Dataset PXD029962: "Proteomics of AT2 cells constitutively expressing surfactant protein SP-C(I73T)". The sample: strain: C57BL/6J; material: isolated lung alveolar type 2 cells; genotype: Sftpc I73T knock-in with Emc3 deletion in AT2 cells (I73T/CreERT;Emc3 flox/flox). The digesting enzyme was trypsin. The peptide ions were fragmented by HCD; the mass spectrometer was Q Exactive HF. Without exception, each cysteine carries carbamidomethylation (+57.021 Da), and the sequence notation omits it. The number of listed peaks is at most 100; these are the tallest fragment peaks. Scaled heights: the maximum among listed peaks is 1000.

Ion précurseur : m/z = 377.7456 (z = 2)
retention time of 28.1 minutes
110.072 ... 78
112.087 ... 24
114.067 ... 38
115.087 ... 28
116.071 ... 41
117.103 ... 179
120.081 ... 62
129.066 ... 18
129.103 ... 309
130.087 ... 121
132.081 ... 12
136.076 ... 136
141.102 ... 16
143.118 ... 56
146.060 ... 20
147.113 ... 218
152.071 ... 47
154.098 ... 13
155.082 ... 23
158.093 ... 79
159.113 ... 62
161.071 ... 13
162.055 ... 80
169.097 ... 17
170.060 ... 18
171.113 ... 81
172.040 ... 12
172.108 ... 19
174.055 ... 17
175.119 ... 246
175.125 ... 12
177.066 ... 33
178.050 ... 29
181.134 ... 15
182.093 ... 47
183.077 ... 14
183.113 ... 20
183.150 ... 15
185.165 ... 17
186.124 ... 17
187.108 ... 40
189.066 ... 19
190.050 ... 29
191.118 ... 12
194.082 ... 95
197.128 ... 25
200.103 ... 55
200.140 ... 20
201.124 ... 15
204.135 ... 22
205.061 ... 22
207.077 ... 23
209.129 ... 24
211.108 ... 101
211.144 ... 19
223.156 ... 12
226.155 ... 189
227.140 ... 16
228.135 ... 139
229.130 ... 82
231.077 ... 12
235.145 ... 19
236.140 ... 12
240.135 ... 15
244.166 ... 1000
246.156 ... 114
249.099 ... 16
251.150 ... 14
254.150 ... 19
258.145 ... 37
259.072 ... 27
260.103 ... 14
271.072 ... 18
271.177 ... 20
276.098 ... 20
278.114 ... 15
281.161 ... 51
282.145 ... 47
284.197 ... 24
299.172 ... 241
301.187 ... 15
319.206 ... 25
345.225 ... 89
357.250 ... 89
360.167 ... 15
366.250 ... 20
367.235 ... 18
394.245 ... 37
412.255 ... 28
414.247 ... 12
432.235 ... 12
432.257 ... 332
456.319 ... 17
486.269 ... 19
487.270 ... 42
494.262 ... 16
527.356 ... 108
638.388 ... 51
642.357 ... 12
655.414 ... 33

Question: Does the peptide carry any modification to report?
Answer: No, there is none to report.

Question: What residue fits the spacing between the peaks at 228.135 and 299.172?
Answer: The residue mass of alanine (A) is 71.037, which matches the gap of 71.037.

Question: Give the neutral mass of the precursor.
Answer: It is 753.477 Da, since (m/z − 1.00728) × 2 gives that value.

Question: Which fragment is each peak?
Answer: y1-H2O+ = 129.103; y1-NH3+ = 130.087; y1+ = 147.113; a2+ = 200.140; b2-NH3+ = 211.108; y2-H2O+ = 226.155; y2-NH3+ = 227.140; b2+ = 228.135; y2+ = 244.166; a3+ = 271.177; b3-H2O+ = 281.161; b3-NH3+ = 282.145; internal AVI = 284.197; b3+ = 299.172; y3+ = 357.250; internal QAVI = 412.255; y4+ = 456.319; y5+ = 527.356; y6-NH3+ = 638.388; y6+ = 655.414

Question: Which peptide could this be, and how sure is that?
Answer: VQAVIPK (99%)

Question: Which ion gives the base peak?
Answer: mz=244.166; ion=y2+; description=the last 2 residues (PK), charge 1+